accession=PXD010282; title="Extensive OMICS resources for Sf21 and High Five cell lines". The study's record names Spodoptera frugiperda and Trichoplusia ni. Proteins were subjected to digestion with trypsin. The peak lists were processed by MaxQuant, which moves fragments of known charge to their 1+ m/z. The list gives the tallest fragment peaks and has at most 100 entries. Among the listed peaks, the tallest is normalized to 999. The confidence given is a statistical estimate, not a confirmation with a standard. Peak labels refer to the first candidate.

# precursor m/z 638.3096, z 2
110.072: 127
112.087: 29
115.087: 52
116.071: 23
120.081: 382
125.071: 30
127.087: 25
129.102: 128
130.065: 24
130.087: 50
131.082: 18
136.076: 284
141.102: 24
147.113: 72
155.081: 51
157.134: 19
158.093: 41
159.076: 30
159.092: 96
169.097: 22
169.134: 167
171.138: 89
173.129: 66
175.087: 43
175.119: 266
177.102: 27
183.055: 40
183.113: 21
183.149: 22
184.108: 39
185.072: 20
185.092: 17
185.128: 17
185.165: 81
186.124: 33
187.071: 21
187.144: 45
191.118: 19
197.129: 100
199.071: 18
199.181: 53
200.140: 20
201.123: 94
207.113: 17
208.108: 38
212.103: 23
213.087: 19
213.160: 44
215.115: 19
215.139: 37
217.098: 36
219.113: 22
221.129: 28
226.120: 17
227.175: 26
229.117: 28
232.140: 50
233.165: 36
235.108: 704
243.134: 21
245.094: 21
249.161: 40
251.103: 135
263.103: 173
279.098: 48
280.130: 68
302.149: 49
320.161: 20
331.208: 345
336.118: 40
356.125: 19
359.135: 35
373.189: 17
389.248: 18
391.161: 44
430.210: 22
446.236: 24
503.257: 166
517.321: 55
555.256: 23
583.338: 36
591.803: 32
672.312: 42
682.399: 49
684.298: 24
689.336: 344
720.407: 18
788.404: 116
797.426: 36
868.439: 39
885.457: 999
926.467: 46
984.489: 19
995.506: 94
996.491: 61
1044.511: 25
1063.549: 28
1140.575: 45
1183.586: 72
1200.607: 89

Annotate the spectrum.
175.119 y1; 232.140 y2; 331.208 y3; 446.236 y4; 503.257 y5; 689.336 y6; 788.404 y7; 885.457 y8; 263.103 b2; 391.161 b3; 158.093 y1-NH3; 215.115 y2-NH3; 672.312 y6-NH3; 868.439 y8-NH3; 995.506 y9-H2O; 996.491 y9-NH3; 245.094 b2-H2O; 235.108 a2; 169.134 int(PV-CO); 197.129 int(PV); 226.120 int(QP); 359.135 int(WGD); 373.189 int(FQP); 555.256 int(PVWGD); 112.087 Imm-R-NH3; 120.081 Imm-F; 159.092 Imm-W

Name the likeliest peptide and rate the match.
1. DFQPVWGDVGR - 99%

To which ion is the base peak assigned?
m/z: 885.457 | Ion: y8 | Description: the last 8 residues (PVWGDVGR), charge 1+

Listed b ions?
b2 and b3.

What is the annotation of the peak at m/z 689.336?
m/z 689.336 is y6: the last 6 residues (WGDVGR), charge 1+.

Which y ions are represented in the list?
y1, y2, y3, y4, y5, y6, y7 and y8.